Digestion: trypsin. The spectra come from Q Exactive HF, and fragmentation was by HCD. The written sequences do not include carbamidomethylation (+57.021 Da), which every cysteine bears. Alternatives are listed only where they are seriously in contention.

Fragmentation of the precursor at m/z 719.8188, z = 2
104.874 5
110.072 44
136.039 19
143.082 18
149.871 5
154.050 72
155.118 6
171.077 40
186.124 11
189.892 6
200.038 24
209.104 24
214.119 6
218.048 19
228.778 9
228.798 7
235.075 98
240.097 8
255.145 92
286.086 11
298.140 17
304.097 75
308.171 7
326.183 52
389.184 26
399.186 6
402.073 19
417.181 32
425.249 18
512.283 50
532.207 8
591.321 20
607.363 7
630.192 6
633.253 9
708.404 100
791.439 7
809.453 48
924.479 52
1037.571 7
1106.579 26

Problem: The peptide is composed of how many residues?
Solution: The peptide is 13 residues long.

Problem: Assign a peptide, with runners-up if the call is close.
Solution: SM[Oxidation]S[Phospho]LDTPVSVAHV (0.99)

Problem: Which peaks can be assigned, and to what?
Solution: 708.40 is y7; 235.08 is b2; 255.15 is y2; 304.10 is b3-H3PO4; 326.18 is y3; 924.48 is y9; 512.28 is y5; 809.45 is y8; 110.07 is immonium H; 171.08 is b2-CH4SO; 417.18 is b4-H3PO4; 1106.58 is y11-H3PO4; 209.10 is int(AH); 591.32 is int(PVSVAH); 402.07 is b3; 425.25 is y4; 633.25 is b6-H3PO4; 532.21 is b5-H3PO4; 791.44 is y8-H2O; 308.17 is y3-H2O; 1037.57 is y10

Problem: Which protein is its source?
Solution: Calcium-transporting ATPase (mca-3, Q95XP5), residues 1222 to 1234.

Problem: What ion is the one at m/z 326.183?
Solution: The m/z 326.183 peak is y3, meaning the last 3 residues (AHV), charge 1+.